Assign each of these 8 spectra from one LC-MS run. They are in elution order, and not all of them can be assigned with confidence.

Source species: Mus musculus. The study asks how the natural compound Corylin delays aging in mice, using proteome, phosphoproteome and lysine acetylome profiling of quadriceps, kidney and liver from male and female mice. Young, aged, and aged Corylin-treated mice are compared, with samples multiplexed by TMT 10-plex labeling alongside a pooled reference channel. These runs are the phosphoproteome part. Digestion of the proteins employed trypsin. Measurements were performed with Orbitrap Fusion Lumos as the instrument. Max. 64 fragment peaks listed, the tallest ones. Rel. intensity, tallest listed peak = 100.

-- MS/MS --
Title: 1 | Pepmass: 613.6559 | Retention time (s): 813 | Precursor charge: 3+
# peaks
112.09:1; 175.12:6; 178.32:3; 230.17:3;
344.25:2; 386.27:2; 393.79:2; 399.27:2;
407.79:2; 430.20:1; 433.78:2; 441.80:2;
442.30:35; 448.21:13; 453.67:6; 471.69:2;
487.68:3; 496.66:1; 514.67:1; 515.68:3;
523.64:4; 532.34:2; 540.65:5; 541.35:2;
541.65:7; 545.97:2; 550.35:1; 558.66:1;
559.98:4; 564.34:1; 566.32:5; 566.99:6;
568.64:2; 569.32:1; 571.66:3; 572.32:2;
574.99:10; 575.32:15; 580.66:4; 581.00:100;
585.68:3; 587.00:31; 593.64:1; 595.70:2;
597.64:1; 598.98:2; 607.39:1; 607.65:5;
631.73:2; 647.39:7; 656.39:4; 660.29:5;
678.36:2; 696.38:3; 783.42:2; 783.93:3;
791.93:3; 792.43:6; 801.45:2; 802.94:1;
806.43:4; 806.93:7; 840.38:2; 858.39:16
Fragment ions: 175.12: y1 +R; 448.21: y4 +GSE; 660.29: y6 +PD; 858.39: y8 +PT; 386.27: b1 +[+229.1629]-R; 407.79: b3(2+) +AK[+229.1629]; 696.38: b8(2+); 430.20: y4-H2O; 840.38: y8-H2O; 678.36: y11-H3PO4(2+); 399.27: b3-NH3(2+); 442.30: b4-H3PO4(2+); 541.35: b6-H3PO4(2+); 647.39: b8-H3PO4(2+); 581.00: prec-H3PO4(3+); 607.65: prec-H2O(3+); 112.09: immonium R-NH3; 230.17: intact tag
Suggested sequence: [+229.1629]-RAK[+229.1629]S[+79.9663]PTPDGSER
Conf.: almost certain
Other contenders: none close
PTMs: a TMT 6/10/11-plex tag on the N-terminus, a TMT 6/10/11-plex tag on K3 and phosphorylation on S4
Source protein: YTH domain-containing protein 1 (Ythdc1, E9Q5K9)

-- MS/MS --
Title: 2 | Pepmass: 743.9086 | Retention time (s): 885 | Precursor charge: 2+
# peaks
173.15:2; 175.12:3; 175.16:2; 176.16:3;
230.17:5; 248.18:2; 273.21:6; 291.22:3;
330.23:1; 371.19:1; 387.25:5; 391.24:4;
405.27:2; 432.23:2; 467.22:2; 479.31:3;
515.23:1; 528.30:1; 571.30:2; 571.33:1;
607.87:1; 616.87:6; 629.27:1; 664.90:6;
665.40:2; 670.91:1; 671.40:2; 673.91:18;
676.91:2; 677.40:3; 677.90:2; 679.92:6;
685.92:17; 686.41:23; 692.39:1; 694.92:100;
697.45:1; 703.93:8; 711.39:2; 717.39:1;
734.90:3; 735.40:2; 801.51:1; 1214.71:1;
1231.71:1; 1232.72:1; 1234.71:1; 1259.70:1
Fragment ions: 175.12: y1 +R; 528.30: y6(2+); 432.23: b2 +[+229.1629]-SD; 801.51: y5-H3PO4; 479.31: y6-H3PO4(2+); 571.30: b3-NH3; 1214.71: b7-H3PO4; 607.87: b7-H3PO4(2+); 694.92: prec-H3PO4(2+); 734.90: prec-H2O(2+); 735.40: prec-NH3(2+); 230.17: intact tag
Suggested sequence: [+229.1629]-SDRS[+79.9663]SLK[+229.1629]R
Conf.: about even
Other contenders: [+229.1629]-SDRSS[+79.9663]LK[+229.1629]R (about even)
Same sequence; the site is what is uncertain.
Source protein: IQ motif and SEC7 domain-containing protein 1 (Iqsec1, Q8R0S2)

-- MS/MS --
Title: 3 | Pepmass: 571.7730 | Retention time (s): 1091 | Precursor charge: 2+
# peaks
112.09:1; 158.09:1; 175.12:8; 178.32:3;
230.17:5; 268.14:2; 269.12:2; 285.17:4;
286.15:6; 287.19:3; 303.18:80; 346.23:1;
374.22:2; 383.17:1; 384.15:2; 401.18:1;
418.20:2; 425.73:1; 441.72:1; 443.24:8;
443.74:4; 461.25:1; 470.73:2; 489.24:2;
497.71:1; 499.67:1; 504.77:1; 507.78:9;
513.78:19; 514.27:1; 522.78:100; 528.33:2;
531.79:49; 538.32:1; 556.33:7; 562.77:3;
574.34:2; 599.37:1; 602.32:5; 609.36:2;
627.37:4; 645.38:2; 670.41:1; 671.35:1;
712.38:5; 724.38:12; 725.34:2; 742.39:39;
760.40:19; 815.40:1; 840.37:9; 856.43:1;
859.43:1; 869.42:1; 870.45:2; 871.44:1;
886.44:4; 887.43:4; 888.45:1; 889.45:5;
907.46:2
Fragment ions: 175.12: y1 +R; 303.18: y2 +Q; 418.20: y3 +D; 489.24: y4 +A; 602.32: y5 +L; 287.19: b1 +[+229.1629]-G; 374.22: b2 +S; 725.34: b5 +S[+79.9663]LA; 840.37: b6 +D; 158.09: y1-NH3; 285.17: y2-H2O; 286.15: y2-NH3; 401.18: y3-NH3; 671.35: y6-H3PO4; 443.24: b3-H3PO4; 556.33: b4-H3PO4; 627.37: b5-H3PO4; 742.39: b6-H3PO4; 870.45: b7-H3PO4; 346.23: a2; 522.78: prec-H3PO4(2+); 562.77: prec-H2O(2+); 112.09: immonium R-NH3; 230.17: intact tag
Suggested sequence: [+229.1629]-GSS[+79.9663]LADQR
Conf.: almost certain
Other contenders: none close
PTMs: a TMT 6/10/11-plex tag on the N-terminus and phosphorylation on S3
Source protein: Target of Myb1 membrane trafficking protein (Tom1, O88746)

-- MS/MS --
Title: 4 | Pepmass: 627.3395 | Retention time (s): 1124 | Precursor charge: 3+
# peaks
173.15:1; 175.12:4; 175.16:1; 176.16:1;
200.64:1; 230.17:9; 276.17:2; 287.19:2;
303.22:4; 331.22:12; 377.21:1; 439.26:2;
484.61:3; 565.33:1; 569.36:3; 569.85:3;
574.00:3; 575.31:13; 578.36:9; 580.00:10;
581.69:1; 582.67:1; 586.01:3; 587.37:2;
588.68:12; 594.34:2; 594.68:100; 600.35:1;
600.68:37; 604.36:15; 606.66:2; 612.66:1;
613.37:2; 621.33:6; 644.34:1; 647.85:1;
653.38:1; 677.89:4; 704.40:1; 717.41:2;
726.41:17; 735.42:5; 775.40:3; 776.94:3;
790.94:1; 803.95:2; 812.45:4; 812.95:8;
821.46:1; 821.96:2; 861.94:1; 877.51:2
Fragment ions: 175.12: y1 +R; 276.17: y2 +T; 377.21: y3 +T; 575.31: y5 +PT; 775.40: y11(2+); 331.22: b1 +[+229.1629]-T; 653.38: b4 +PPQ; 569.85: b6(2+) +QK[+229.1629]; 644.34: y6-H3PO4; 565.33: y8-H3PO4(2+); 677.89: y10-H3PO4(2+); 726.41: y11-H3PO4(2+); 604.36: b7-H3PO4(2+); 303.22: a1; 594.68: prec-H3PO4(3+); 621.33: prec-H2O(3+); 230.17: intact tag
Suggested sequence: [+229.1629]-TPPQQK[+229.1629]S[+79.9663]PTTTR
Conf.: almost certain
Other contenders: none close
PTMs: a TMT 6/10/11-plex tag on the N-terminus, a TMT 6/10/11-plex tag on K6 and phosphorylation on S7
Source protein: DENN domain-containing protein 5B (Dennd5b, A2RSQ0)

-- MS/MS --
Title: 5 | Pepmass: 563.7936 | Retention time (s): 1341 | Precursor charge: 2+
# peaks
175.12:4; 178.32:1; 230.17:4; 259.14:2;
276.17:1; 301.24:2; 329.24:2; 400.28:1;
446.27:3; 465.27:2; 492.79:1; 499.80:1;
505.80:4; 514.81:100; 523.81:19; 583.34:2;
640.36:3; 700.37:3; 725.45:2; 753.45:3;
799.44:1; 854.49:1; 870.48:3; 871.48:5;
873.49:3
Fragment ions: 175.12: y1 +R; 276.17: y2 +T; 446.27: y4 +GI; 329.24: b1 +[+229.1629]-V; 400.28: b2 +A; 259.14: y2-NH3; 700.37: y7-H3PO4; 583.34: b4-H3PO4; 640.36: b5-H3PO4; 753.45: b6-H3PO4; 854.49: b7-H3PO4; 301.24: a1; 514.81: prec-H3PO4(2+); 230.17: intact tag
Suggested sequence: [+229.1629]-VANS[+79.9663]GITR
Conf.: almost certain
Other contenders: none close
PTMs: a TMT 6/10/11-plex tag on the N-terminus and phosphorylation on S4
Source protein: T-complex protein 1 subunit delta (Cct4, P80315)

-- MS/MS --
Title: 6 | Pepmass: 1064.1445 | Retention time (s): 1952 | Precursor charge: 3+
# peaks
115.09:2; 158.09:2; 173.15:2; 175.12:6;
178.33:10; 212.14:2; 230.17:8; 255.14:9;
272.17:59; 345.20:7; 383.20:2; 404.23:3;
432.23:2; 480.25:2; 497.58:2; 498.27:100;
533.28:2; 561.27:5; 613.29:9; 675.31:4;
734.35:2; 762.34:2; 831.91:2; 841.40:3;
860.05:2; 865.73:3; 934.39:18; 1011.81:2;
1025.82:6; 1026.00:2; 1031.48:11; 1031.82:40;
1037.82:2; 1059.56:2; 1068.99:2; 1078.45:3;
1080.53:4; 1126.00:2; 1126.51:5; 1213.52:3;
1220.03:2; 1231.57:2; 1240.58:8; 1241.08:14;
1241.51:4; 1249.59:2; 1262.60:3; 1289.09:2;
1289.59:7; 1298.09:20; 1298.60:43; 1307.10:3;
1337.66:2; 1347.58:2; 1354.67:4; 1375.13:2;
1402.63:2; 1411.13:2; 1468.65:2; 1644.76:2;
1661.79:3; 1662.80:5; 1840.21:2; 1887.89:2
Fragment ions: 175.12: y1 +R; 272.17: y2 +P; 498.27: y4 +PE; 613.29: y5 +D; 841.40: y7 +LD; 345.20: b1 +[+229.1629]-D; 432.23: b2 +S; 561.27: b3 +E; 675.31: b4 +N; 762.34: b5 +S; 934.39: b7 +GD; 1078.45: b9 +SG; 1241.51: b10 +Y; 158.09: y1-NH3; 255.14: y2-NH3; 383.20: y3-H2O; 480.25: y4-H2O; 1240.58: b19-H3PO4(2+); 1298.09: b20-H3PO4(2+); 1411.13: b22-H3PO4(2+); 404.23: a2; 533.28: a3; 734.35: a5; 1213.52: a10; 1031.48: prec-H3PO4(3+); 230.17: intact tag; 1241.08: b19-H3PO4(2+) 13C; 1298.60: b20-H3PO4(2+) 13C
Suggested sequence: [+229.1629]-DSENSGDSGYPS[+79.9663]EK[+229.1629]RSDLDDPEPR
Conf.: about even
Other contenders: [+229.1629]-DSENSGDSGYPSEK[+229.1629]RS[+79.9663]DLDDPEPR (about even)
Same sequence; the site is what is uncertain.
Source protein: Eukaryotic elongation factor 2 kinase (Eef2k, O08796)

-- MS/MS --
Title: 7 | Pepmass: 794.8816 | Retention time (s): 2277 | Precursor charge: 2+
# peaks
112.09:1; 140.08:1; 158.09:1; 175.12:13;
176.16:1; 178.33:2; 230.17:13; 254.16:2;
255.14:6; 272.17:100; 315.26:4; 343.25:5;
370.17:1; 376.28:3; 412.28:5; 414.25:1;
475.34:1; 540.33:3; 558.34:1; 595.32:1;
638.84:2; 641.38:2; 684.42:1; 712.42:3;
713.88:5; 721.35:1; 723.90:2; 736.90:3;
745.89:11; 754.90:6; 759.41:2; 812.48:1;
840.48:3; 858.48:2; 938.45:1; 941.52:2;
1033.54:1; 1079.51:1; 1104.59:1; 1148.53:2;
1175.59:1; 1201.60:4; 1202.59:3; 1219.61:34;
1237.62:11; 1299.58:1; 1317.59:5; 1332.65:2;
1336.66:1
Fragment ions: 175.12: y1 +R; 272.17: y2 +P; 1079.51: y9; 343.25: b1 +[+229.1629]-I; 938.45: b6; 1317.59: b9 +TYD; 158.09: y1-NH3; 254.16: y2-H2O; 255.14: y2-NH3; 370.17: y3-NH3; 1148.53: y10-H3PO4; 412.28: b2-H3PO4; 540.33: b3-H3PO4; 641.38: b4-H3PO4; 721.35: b4-H2O; 712.42: b5-H3PO4; 840.48: b6-H3PO4; 941.52: b7-H3PO4; 1104.59: b8-H3PO4; 1219.61: b9-H3PO4; 1299.58: b9-H2O; 315.26: a1; 745.89: prec-H3PO4(2+); 112.09: immonium R-NH3; 230.17: intact tag
Suggested sequence: [+229.1629]-IS[+79.9663]QTAQTYDPR
Conf.: highly likely
Other contenders: none close
PTMs: a TMT 6/10/11-plex tag on the N-terminus and phosphorylation on S2
Source protein: Ryanodine receptor 1 (Ryr1, E9PZQ0)

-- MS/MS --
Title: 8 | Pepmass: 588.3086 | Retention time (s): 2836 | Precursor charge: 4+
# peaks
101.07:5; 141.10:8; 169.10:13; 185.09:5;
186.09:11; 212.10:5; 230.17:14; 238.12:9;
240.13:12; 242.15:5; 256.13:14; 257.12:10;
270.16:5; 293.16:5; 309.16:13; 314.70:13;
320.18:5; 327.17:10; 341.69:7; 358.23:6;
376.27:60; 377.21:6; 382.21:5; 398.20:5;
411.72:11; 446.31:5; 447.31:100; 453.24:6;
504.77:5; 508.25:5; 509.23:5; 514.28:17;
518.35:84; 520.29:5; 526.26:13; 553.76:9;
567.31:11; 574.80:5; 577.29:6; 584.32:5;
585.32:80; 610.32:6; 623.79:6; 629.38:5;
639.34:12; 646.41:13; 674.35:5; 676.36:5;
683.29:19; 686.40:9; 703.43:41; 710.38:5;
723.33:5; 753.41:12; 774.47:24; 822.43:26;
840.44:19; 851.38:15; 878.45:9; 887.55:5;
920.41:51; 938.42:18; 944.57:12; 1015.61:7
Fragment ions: 376.27: y1 +K[+229.1629]; 447.31: y2 +A; 518.35: y3 +A; 646.41: y4 +Q; 703.43: y5 +G; 774.47: y6 +A; 887.55: y7 +L; 944.57: y8 +G; 1015.61: y9 +A; 358.23: b1 +[+229.1629]-Q; 683.29: b4 +S[+79.9663]SA; 851.38: b6 +PA; 938.42: b7 +S; 629.38: y4-NH3; 686.40: y5-NH3; 514.28: b3-H3PO4; 585.32: b4-H3PO4; 753.41: b6-H3PO4; 840.44: b7-H3PO4; 920.41: b7-H2O; 141.10: AP-CO internal; 169.10: AP internal; 185.09: SP internal; 186.09: GQ internal; 238.12: SAP-H2O internal; 240.13: APA internal; 242.15: AGL internal; 256.13: SAP internal; 257.12: AGQ internal; 327.17: SAPA internal; 398.20: PAASA internal; 101.07: immonium Q; 230.17: intact tag
Suggested sequence: [+229.1629]-QS[+79.9663]SAPASPAASAAGLAGQAAK[+229.1629]
Conf.: more likely than not
Other contenders: [+229.1629]-QSS[+79.9663]APASPAASAAGLAGQAAK[+229.1629] (less likely)
Same sequence; the site is what is uncertain.
Source protein: Calcium/calmodulin-dependent protein kinase II gamma (Camk2g, A0A286YCW8)